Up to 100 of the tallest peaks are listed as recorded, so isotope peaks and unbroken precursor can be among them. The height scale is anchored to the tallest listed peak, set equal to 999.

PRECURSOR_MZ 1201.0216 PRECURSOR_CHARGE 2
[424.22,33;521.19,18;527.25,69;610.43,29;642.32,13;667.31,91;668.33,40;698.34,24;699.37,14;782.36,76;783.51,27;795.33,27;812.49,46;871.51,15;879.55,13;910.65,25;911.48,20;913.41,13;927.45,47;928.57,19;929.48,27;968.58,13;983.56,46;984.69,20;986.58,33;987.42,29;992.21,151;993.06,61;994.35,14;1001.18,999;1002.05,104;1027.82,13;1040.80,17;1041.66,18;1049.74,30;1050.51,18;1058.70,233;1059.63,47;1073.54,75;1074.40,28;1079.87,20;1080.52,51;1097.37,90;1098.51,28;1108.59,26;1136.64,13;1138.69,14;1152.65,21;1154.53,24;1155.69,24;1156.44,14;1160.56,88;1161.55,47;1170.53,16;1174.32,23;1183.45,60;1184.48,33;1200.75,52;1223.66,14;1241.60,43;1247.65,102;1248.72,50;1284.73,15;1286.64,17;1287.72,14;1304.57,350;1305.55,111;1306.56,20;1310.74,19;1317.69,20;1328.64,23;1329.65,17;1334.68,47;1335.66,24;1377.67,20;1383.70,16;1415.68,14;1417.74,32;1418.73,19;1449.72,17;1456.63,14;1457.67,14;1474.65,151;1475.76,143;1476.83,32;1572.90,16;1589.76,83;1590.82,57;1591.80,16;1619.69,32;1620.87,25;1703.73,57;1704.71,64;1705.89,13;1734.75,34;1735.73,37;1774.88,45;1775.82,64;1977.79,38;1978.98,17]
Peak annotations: 424.22 y3 +YNK, 610.43 y4 +W, 667.31 y5 +G, 782.36 y6 +D, 929.48 y7 +F, 986.58 y8 +G, 1073.54 y9 +S, 1160.56 y10 +S, 1247.65 y11 +S, 1304.57 y12 +G, 1417.74 y13 +L, 1474.65 y14 +G, 1589.76 y15 +D, 1703.73 y16 +N, 1001.18 y19²⁺ +PEA, 1058.70 y20²⁺ +D, 698.34 b6, 812.49 b7 +N, 927.45 b8 +D, 1097.37 b10 +GL, 1154.53 b11 +G, 1241.60 b12 +S, 1328.64 b13 +S, 1619.69 b16 +SGF, 1734.75 b17 +D, 1977.79 b19 +GW, 992.21 y19-H2O²⁺, 1080.52 b10-NH3, 668.33 y5 isotope, 699.37 b6 isotope, 783.51 y6 isotope, 928.57 b8 isotope, 1074.40 y9 isotope, 1098.51 b10 isotope, 1161.55 y10 isotope, 1248.72 y11 isotope, 1305.55 y12 isotope, 1329.65 b13 isotope, 1418.73 y13 isotope, 1475.76 y14 isotope, 1590.82 y15 isotope, 1620.87 b16 isotope, 1704.71 y16 isotope, 1735.73 b17 isotope, 1978.98 b19 isotope
Likeliest peptide: VWDPEANDGLGSSSGFDGWYNK
Assignment confidence: confident, 99%
Elemental formula: C107H145N27O37
Precursor error: -0.3 ppm
Cleavages seen: 16 of 21
Species: Butyrivibrio fibrisolvens
Residues whose order the peaks leave open: V1-W2, P4-A6, Y20-K22

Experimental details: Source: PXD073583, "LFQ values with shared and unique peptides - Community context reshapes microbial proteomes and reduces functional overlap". The digest was prepared with trypsin. MS2 fragmentation method: CID. Expect fragment mass errors of up to 0.5 m/z.